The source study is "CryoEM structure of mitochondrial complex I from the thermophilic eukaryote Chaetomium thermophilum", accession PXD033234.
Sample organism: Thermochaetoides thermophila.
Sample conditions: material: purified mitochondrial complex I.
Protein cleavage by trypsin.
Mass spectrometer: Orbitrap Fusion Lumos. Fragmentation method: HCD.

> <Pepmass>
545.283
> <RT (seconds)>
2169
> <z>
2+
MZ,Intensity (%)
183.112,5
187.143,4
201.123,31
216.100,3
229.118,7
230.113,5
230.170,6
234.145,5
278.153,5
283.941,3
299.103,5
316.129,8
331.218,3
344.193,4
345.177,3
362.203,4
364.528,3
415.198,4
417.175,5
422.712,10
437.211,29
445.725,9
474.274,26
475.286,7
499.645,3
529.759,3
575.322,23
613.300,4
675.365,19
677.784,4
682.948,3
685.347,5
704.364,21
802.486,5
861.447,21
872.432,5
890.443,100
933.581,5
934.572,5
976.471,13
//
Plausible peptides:
1) LDWEAIQSK | near certain
Formula: C49H76N12O16; Monoisotopic mass: 1088.5502 Da; Explained intensity: 29%; Cleavages seen: 6 of 8; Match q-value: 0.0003; Protein match: 1,3-beta-glucanosyltransferase (CTHT_0015980, G0S249); Order taken from the database: E4-A5, S8-K9
What each peak is: 234.15: y2, 362.20: y3, 475.29: y4, 675.37: y6, 861.45: y7, 976.47: y8, 229.12: b2, 415.20: b3, 344.19: y3-18, 345.18: y3-17, 422.71: y7-17^2+, 201.12: a2
Further peaks fit a co-eluting peptide: TVWETPVMK [z=2] - 278.15: y2, 474.27: y4, 575.32: y5, 704.36: y6, 890.44: y7